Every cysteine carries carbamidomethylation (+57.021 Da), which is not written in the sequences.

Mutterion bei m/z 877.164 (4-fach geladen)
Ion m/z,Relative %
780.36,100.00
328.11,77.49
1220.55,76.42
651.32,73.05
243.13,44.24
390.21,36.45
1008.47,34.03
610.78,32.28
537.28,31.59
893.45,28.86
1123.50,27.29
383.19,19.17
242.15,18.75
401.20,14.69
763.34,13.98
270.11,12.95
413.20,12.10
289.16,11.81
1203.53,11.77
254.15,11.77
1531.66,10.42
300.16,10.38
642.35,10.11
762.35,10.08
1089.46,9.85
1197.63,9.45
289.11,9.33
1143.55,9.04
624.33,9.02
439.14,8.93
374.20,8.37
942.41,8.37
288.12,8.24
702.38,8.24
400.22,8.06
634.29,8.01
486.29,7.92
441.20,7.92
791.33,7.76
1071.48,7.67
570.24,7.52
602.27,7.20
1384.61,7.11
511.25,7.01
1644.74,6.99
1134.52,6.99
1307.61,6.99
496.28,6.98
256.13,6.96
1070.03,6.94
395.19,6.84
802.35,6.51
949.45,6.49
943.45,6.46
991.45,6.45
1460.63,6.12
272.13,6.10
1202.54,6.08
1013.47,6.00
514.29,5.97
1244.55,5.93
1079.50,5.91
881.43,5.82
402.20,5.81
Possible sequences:
  LEGTLQIASFHPHYQFEGTEPDDIENFTNR 99%
Mods: none; Elemental formula: C156H225N41O52; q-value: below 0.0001; Observed mass: 3504.627 Da; Order taken from the database: L1-E2, I7-H11, P12-E20, N29-R30
Marked peaks: 242.15 = internal LQ, 243.13 = b2, 270.11 = internal EGT-18, 272.13 = y2-17, 288.12 = internal EGT, 289.16 = y2, 300.16 = b3, 328.11 = internal PDD, 383.19 = b4-18, 390.21 = y3, 400.22 = internal GTLQ, 401.20 = b4, 441.20 = internal PDDI, 486.29 = a5, 496.28 = b5-18, 514.29 = b5, 537.28 = y4, 570.24 = internal PDDIE, 602.27 = y10-17^2, 610.78 = y10^2, 624.33 = b6-18, 634.29 = y5-17, 642.35 = b6, 651.32 = y5, 762.35 = y6-18, 763.34 = y6-17, 780.36 = y6, 802.35 = internal PHYQFE, 893.45 = y7, 991.45 = y8-17, 1008.47 = y8, 1070.03 = b19-18^2, 1123.50 = y9, 1143.55 = b20^2, 1197.63 = b11, 1202.54 = y10-18, 1203.53 = y10-17, 1220.55 = y10

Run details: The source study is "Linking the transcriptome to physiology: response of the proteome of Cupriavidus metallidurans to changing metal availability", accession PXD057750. Source species: Cupriavidus metallidurans CH34. Recorded for this sample: medium: Tris-buffered mineral salt medium with sodium gluconate. Digested with trypsin. Fragmentation: HCD; instrument: Orbitrap Exploris 480.